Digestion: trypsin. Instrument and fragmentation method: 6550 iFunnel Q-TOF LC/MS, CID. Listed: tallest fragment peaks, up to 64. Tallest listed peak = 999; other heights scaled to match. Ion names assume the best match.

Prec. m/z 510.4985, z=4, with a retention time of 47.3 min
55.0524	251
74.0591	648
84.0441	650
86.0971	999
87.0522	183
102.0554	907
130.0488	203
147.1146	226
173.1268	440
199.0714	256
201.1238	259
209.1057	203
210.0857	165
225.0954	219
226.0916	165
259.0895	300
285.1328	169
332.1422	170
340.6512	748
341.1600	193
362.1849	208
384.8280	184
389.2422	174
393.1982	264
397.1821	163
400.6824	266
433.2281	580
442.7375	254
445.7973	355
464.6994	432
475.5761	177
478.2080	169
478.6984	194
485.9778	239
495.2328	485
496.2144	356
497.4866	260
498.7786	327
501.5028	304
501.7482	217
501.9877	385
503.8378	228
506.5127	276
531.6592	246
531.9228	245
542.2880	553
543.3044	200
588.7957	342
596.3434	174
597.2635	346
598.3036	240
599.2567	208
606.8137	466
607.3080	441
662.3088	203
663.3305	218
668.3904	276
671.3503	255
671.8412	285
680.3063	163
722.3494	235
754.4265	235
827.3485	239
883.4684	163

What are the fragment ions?
y1 +K: 147.1146
y1^2: 74.0591
y5: 596.3434
y7 +SA: 754.4265
y8 +E: 883.4684
y9^2 +L: 498.7786
y10^2 +S: 542.2880
y11^2 +E: 606.8137
b5: 496.2144
b6 +T: 597.2635
b8 +TE: 827.3485
b9^2 +E: 478.6984
y2-NH3: 201.1238
y8-H2O^2: 433.2281
y11-NH3^2: 598.3036
b5-H2O: 478.2080
b7-H2O: 680.3063
b7-H2O^2: 340.6512
ETT internal: 332.1422
imm. E-H2O: 84.0441
imm. L/I: 86.0971
imm. E: 102.0554

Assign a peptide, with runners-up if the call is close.
ASHAETTEESLESAIQHAK [99%]

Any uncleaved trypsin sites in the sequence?
No missed cleavages.

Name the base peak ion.
m/z 86.0971, ion imm. L/I, the immonium ion of leucine or isoleucine.

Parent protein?
Pyruvate kinase (L484_002343, W9RZ26, Morus notabilis), residues 459 to 477.

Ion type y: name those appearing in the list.
y1, y5, y7, y8, y9, y10 and y11.